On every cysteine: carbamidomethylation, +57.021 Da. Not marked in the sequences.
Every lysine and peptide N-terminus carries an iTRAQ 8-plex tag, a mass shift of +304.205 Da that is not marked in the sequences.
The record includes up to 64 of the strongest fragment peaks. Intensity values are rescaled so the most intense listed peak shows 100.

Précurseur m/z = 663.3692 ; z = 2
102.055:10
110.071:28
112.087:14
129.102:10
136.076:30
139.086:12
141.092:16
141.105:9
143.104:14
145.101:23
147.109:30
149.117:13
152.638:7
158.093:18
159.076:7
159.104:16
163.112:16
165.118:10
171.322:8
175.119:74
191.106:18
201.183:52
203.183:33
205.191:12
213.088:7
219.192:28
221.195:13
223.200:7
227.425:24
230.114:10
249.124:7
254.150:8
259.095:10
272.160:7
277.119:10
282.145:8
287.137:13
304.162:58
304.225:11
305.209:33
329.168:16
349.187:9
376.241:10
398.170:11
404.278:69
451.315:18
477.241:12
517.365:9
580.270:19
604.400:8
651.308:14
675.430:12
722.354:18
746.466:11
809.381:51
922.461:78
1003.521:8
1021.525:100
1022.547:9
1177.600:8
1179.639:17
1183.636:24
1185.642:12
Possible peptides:
  VISAAFEER - very high
Modifications: only the fixed ones
Elemental formula: C52[13C]7H96N15[15N]O18
Matched intensity: 39%
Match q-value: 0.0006
Neutral mass: 1324.724 Da
Fragment ions: 102.055 E immonium; 112.087 R-NH3 immonium; 158.093 y1-NH3; 175.119 y1; 230.114 int SAA; 254.150 int ISA-H2O; 272.160 int ISA; 287.137 y2-NH3; 304.162 y2; 404.278 b1; 517.365 b2; 580.270 y4; 604.400 b3; 651.308 y5; 675.430 b4; 722.354 y6; 746.466 b5; 809.381 y7; 922.461 y8

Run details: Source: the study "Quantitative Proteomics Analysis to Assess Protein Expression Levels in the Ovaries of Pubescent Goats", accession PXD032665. Sampled organism(s): Capra hircus. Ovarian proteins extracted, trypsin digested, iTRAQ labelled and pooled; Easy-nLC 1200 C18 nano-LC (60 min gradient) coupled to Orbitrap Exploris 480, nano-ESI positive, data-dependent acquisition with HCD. Enzymatic digestion was performed using trypsin.